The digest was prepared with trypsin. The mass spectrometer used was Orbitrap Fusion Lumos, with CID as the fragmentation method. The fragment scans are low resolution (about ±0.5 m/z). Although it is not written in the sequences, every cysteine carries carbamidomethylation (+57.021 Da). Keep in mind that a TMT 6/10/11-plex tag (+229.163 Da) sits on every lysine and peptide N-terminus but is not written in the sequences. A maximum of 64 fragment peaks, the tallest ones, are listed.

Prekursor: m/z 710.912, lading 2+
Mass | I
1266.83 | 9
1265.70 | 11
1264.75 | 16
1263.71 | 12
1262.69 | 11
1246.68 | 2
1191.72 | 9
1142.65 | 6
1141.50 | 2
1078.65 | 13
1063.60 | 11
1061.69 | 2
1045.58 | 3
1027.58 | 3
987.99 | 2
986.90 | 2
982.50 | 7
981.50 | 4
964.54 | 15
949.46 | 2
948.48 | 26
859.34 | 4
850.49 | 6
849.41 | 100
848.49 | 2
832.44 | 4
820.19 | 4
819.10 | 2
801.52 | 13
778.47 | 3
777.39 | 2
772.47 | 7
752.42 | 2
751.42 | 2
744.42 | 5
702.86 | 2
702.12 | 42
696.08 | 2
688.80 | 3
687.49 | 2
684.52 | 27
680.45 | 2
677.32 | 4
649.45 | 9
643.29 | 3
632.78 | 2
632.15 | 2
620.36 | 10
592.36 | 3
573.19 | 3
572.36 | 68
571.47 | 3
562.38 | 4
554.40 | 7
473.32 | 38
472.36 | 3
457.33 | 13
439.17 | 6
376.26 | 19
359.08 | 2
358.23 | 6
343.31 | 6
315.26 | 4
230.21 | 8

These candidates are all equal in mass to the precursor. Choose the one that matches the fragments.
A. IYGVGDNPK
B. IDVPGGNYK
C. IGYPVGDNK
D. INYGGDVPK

Candidate D. b and y ions matched in the spectrum: 7 for A, 4 for B, 4 for C and 15 for D.

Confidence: 0.99
Identified fragments: a1 (315.26); b1 (343.31); y1-H2O (358.23); y1 (376.26); b2 (457.33); y2 (473.32); y3-H2O (554.40); y3 (572.36); y3 isotope (573.19); a3 (592.36); b3 (620.36); a4 (649.45); b4 (677.32); y4 (687.49); precursor-H2O++ (702.12); y5 (744.42); y6 (801.52); b6-NH3 (832.44); b6 (849.41); b6 isotope (850.49); b7 (948.48); b7 isotope (949.46); y7 (964.54); b8-H2O (1027.58); b8 (1045.58); y8 (1078.65)